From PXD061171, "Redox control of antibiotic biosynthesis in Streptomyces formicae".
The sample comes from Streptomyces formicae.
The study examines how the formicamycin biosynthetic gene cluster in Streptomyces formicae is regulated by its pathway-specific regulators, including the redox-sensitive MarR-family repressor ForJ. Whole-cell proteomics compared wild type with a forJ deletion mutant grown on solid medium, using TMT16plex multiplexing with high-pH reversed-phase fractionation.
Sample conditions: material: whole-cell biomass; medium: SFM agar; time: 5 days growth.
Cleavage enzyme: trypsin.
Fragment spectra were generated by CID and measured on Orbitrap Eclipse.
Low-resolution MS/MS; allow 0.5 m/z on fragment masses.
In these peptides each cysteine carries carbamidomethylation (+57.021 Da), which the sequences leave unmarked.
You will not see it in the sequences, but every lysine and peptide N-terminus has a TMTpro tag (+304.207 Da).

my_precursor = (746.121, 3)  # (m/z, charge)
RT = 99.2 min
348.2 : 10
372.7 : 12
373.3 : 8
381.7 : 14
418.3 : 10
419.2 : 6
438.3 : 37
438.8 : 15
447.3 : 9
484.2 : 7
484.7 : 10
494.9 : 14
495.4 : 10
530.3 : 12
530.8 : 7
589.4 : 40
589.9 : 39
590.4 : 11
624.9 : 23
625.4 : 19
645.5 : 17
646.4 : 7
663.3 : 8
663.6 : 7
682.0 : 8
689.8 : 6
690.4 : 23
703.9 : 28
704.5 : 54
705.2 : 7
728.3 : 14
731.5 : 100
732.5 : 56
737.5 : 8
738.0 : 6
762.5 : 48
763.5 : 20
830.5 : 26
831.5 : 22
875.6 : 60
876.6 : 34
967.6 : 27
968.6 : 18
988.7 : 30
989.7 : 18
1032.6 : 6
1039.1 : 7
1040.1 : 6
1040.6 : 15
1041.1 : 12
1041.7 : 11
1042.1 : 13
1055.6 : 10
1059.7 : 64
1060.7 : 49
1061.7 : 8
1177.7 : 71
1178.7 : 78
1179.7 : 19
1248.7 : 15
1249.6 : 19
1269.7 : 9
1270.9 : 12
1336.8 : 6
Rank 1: LGTSVLIAPLHVPFQLAR (near certain, 99%)
Modifications: only the fixed ones; Elemental formula: C99[13C]7H175N25[15N]2O25; Theoretical neutral mass: 2235.3428 Da; Share of listed intensity explained: 61%; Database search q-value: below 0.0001; Protein match: Hydride transferase 1 (KY5_1235, A0A291Q409); Residues: 86-103; Species: Streptomyces formicae
Peaks accounted for:
348.2 : 10 "unknown"
372.7 : 12 "unknown"
373.3 : 8 "unknown"
381.7 : 14 "b(5)^2+"
418.3 : 10 "b(1)"
419.2 : 6 "unknown"
438.3 : 37 "b(6)^2+"
438.8 : 15 "unknown"
447.3 : 9 "a(2)"
484.2 : 7 "y(8)^2+"
484.7 : 10 "unknown"
494.9 : 14 "b(7)^2+"
495.4 : 10 "unknown"
530.3 : 12 "b(8)^2+"
530.8 : 7 "unknown"
589.4 : 40 "y(10)^2+"
589.9 : 39 "unknown"
590.4 : 11 "unknown"
624.9 : 23 "y(11)^2+"
625.4 : 19 "unknown"
645.5 : 17 "b(4)-18"
646.4 : 7 "b(4)-18 iso1"
663.3 : 8 "b(4)"
663.6 : 7 "unknown"
682.0 : 8 "unknown"
689.8 : 6 "unknown"
690.4 : 23 "unknown"
703.9 : 28 "b(11)^2+"
704.5 : 54 "unknown"
705.2 : 7 "unknown"
728.3 : 14 "unknown"
731.5 : 100 "y(6)"
732.5 : 56 "y(6) iso1"
737.5 : 8 "unknown"
738.0 : 6 "y(13)^2+"
762.5 : 48 "b(5)"
763.5 : 20 "b(5) iso1"
830.5 : 26 "y(7)"
831.5 : 22 "unknown"
875.6 : 60 "b(6) or b(14)^2+"
876.6 : 34 "unknown"
967.6 : 27 "y(8)"
968.6 : 18 "y(8) iso1"
988.7 : 30 "b(7)"
989.7 : 18 "b(7) iso1"
1032.6 : 6 "unknown"
1039.1 : 7 "unknown"
1040.1 : 6 "unknown"
1040.6 : 15 "unknown"
1041.1 : 12 "unknown"
1041.7 : 11 "unknown"
1042.1 : 13 "unknown"
1055.6 : 10 "unknown"
1059.7 : 64 "b(8)"
1060.7 : 49 "b(8) iso1"
1061.7 : 8 "unknown"
1177.7 : 71 "y(10)"
1178.7 : 78 "unknown"
1179.7 : 19 "unknown"
1248.7 : 15 "y(11)"
1249.6 : 19 "unknown"
1269.7 : 9 "b(10)"
1270.9 : 12 "unknown"
1336.8 : 6 "unknown"